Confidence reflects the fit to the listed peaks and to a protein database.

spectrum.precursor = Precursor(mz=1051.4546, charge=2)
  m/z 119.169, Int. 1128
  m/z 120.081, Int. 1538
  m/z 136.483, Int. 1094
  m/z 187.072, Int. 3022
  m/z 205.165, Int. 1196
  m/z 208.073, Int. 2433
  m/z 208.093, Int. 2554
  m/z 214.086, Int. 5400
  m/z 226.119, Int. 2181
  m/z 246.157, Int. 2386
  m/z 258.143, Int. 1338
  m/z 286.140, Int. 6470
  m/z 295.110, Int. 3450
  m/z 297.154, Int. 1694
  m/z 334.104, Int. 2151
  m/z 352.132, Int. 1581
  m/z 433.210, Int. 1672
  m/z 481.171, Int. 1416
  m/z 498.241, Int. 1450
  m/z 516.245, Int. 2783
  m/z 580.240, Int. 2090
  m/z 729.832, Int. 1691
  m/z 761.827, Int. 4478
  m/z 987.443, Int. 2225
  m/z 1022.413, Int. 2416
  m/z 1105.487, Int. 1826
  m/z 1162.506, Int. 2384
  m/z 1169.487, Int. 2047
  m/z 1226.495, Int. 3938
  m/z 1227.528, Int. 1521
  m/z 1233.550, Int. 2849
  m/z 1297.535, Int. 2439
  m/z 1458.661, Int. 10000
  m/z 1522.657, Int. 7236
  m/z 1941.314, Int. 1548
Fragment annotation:
246.157: y2
1022.413: y8
1169.487: y9
1226.495: y10
1297.535: y11
1522.657: y13
761.827: y13++
187.072: b2
286.140: b3
433.210: b4
580.240: b5
1105.487: y9-CH4SO
1162.506: y10-CH4SO
1233.550: y11-CH4SO
1458.661: y13-CH4SO
729.832: y13-CH4SO++
516.245: b5-CH4SO
258.143: a3
226.119: internal PQ
295.110: internal FM(ox)
297.154: internal PQA
120.081: immonium F
Peptide: GEVFM(ox)PQAGFEQM(ox)NEEAR (confidence 0.99)
Precursor error: +3.1 ppm
Cleavages seen: 9 of 17
Precursor neutral mass: 2100.895 Da
Order not fixed by the main ion series: G1-E2, P6-Q7, E11-E16, A17-R18

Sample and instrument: Peptides were produced with trypsin as the protease. MS/MS on Q Exactive, fragmentation by HCD.